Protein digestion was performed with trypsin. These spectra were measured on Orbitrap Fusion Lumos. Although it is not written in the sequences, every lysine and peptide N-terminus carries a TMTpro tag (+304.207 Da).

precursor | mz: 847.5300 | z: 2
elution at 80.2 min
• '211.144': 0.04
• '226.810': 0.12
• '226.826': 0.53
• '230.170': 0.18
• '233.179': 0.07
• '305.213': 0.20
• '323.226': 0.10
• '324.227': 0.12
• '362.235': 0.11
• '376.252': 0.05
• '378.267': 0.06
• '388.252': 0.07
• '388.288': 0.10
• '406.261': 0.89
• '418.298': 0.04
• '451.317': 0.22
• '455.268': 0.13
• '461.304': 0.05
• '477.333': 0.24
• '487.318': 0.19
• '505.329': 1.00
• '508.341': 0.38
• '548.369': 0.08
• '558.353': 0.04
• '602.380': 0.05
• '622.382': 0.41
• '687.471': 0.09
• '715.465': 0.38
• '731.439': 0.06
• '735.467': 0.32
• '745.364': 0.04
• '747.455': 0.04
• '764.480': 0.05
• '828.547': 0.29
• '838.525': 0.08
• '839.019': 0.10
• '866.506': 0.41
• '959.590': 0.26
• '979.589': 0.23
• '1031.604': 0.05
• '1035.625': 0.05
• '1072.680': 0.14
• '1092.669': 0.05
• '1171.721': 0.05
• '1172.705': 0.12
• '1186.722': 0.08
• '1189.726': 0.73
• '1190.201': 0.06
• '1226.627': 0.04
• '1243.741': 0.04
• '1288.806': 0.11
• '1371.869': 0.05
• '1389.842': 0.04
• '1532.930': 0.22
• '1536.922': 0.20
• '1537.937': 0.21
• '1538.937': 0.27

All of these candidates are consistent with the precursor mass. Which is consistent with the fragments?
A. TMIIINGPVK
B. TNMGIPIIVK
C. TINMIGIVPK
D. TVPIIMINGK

It is D, TVPIIMINGK. Ion types: b and y; matched: 4 for A, 5 for B, 5 for C and 18 for D.

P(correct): 99%
Peak annotations:
505.33 b2
406.26 b1
1189.73 y8
866.51 y5
622.38 y3
508.34 y2
715.47 b4
735.47 y4
828.55 b5
959.59 b6
477.33 a2
979.59 y6
451.32 y1
305.21 intact tag
487.32 b2-H2O
1072.68 b7
455.27 int PIIM
1172.71 y8-NH3
324.23 int PII
1288.81 y9
839.02 p-NH3^2
687.47 a4
1186.72 b8
838.53 p-H2O^2
378.27 a1
602.38 b3
1092.67 y7
211.14 int PI
1243.74 b9